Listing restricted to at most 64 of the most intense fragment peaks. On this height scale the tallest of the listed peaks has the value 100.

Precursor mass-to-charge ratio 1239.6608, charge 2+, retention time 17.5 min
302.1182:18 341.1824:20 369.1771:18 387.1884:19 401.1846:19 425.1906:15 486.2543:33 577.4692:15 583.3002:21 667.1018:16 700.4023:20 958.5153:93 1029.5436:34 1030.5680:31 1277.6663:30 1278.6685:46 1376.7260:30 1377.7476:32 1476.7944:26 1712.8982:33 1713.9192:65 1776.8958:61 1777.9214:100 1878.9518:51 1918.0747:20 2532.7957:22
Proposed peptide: VETGVITPGM[+15.9949]VVTFAPANVTTEVK isolated at M+2 (prob. 0.80); alternatively VETGVITP[+15.9949]GMVVTFAPANVTTEVK isolated at M+2 (prob. 0.10)
Assignments under the best match: y9+ at 958.5153 | y10+ at 1029.5436 | y12+ at 1277.6663 | y13+ at 1376.7260 | y17+ at 1776.8958 | b4+ at 387.1884 | b5+ at 486.2543 | b4-H2O+ at 369.1771 | internal PGM[+15.9949]V at 401.1846 | y12+ iso1 at 1278.6685

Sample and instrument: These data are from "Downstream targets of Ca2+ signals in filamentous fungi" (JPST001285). Sample conditions: organism: Aspergillus nidulans. Protein cleavage by trypsin. Instrument: Q Exactive (fragmentation by HCD).